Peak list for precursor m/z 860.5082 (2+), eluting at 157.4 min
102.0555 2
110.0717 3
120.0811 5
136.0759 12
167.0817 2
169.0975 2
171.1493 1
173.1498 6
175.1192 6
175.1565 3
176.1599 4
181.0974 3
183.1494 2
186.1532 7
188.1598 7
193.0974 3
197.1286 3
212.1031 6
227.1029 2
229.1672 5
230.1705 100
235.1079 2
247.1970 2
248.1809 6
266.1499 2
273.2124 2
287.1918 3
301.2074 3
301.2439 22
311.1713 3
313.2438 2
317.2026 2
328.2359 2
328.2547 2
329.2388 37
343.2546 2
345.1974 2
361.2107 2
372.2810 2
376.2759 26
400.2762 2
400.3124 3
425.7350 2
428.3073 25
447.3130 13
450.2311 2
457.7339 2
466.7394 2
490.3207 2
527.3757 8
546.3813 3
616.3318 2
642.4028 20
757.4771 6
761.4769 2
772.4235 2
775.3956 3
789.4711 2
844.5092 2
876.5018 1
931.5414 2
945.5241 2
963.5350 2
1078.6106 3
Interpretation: (+229.16)-VVVDFSSPNVAK(+229.16) 0.99
Modifications: a TMT 6/10/11-plex tag on the N-terminus and a TMT 6/10/11-plex tag on K12
Error: +2.7 ppm
Matched intensity: 70%
Cleavages seen: 10 of 11
Measured neutral mass: 1719.002 Da
Order not shown by the fragments: P8-N9
Identified fragments:
230.1705,tag ion
329.2388,b1
376.2759,y1
428.3073,b2
301.2439,a1
642.4028,b4
447.3130,y2
527.3757,b3
757.4771,y5
212.1031,int(PN)
120.0811,immonium F
400.3124,a2
546.3813,y3
1078.6106,y8
311.1713,int(PNV)
789.4711,b5
931.5414,y7
844.5092,y6
945.5241,b7-H2O
761.4769,a5
235.1079,int(FS)
963.5350,b7
876.5018,b6

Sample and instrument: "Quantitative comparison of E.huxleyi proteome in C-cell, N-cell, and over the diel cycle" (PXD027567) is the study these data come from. Sample from Emiliania huxleyi. Enzyme: trypsin. The instrument in this experiment was Q Exactive HF; ions were fragmented by HCD.